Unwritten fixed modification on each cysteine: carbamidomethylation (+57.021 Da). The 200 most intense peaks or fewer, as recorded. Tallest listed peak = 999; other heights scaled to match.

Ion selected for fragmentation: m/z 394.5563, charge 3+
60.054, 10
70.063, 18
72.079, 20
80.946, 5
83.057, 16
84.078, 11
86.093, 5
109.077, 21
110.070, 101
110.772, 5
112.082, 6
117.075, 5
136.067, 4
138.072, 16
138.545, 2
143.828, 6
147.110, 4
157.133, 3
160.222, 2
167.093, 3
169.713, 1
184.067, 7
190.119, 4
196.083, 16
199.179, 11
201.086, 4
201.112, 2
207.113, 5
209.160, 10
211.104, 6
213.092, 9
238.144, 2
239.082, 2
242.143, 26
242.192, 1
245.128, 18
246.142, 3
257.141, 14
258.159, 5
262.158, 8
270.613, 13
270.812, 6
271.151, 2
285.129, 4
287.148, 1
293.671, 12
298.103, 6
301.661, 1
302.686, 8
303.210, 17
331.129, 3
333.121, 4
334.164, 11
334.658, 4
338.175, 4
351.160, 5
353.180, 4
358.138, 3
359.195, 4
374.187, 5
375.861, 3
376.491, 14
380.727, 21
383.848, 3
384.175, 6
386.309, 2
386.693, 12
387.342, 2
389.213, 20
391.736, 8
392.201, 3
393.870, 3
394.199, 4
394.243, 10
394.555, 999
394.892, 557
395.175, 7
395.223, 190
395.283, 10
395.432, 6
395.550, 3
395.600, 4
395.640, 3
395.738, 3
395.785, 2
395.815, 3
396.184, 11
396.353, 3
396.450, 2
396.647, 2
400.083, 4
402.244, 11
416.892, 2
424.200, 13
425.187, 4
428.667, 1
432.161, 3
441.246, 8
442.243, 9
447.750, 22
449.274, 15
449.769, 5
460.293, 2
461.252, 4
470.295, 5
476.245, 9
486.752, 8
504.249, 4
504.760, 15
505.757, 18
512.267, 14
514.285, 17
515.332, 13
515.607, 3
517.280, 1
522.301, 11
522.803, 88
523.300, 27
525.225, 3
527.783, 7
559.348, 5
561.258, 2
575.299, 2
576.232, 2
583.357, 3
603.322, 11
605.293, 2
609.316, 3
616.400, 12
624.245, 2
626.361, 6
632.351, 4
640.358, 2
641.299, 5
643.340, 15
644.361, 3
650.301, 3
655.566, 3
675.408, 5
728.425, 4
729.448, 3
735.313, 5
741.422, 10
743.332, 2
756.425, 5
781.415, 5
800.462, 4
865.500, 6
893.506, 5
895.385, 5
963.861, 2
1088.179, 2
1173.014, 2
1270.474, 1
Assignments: 402.244 is y3 | 515.332 is y4 | 741.422 is y6 | 449.274 is y7++ | 522.803 is y8++ | 334.164 is b5++ | 893.506 is b7 | 271.151 is y2-H2O | 626.361 is y5-H2O | 514.285 is y8-NH3++ | 650.301 is b5-NH3 | 257.141 is a2 | 394.555 is p+++ | 70.063 is imm P | 110.070 is imm H | 394.892 is p+++ iso1 | 395.223 is p+++ iso2 | 523.300 is y8++ iso1
Peptide: HFRPELLNR [very high, 98%]
Monoisotopic mass: 1180.6465 Da; Share of listed intensity explained: 71%; Bond coverage: 6 of 8; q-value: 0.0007; Protein match: Chaperone protein (L484_004713, W9RSC3); Residues whose order the peaks leave open: P4-E5, N8-R9

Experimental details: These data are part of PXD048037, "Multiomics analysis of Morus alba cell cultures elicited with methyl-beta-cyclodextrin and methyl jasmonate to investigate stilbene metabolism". The sample is from Morus alba. Sample conditions: material: suspension culture cells; extract: total protein, phenol extraction, tryptic digest. Protease for the digest: trypsin. How were the spectra acquired? On 6550 iFunnel Q-TOF LC/MS, using CID.